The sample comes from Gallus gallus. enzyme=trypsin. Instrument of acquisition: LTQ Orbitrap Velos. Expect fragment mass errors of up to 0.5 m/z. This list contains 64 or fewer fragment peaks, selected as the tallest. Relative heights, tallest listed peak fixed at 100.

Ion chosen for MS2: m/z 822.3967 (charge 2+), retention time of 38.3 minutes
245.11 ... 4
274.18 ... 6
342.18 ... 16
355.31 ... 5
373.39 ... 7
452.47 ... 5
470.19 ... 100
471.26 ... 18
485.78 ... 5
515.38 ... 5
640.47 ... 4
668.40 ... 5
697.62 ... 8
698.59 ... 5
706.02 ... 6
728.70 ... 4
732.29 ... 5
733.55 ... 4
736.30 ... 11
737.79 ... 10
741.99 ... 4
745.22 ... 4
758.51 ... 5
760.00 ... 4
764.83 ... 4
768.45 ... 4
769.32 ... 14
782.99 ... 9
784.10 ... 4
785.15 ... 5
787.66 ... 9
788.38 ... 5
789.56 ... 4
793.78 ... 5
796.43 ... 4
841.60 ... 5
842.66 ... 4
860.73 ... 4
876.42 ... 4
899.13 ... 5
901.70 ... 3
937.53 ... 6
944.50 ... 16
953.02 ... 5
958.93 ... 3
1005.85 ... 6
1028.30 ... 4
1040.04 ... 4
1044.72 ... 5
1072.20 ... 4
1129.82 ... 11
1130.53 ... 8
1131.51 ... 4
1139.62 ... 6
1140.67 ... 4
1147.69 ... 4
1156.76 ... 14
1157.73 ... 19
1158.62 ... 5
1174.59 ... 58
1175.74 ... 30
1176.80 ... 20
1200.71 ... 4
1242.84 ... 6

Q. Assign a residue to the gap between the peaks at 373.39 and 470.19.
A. The peaks are 96.80 apart, matching proline (P) with residue mass 97.05.

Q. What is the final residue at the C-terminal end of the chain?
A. That is lysine (K).

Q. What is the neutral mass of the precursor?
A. Multiplying (m/z − 1.00728) by 2 gives a neutral mass of 1642.779 Da.

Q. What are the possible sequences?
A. LC[Carbamidomethyl]QLC[Carbamidomethyl]QGSGGIPPEK, 99%

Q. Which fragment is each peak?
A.
373.39	y3
470.19	y4
640.47	y6
697.62	y7
841.60	y9
1129.82	y11
1242.84	y12
274.18	b2
515.38	b4
1174.59	b11
355.31	y3-H2O
452.47	y4-H2O
1044.72	b10-NH3
1156.76	b11-H2O
1157.73	b11-NH3
471.26	y4 isotope
698.59	y7 isotope
1158.62	b11-NH3 isotope
1175.74	b11 isotope

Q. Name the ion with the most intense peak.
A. At m/z 470.19 the ion is y4, which denotes the last 4 residues (PPEK), charge 1+.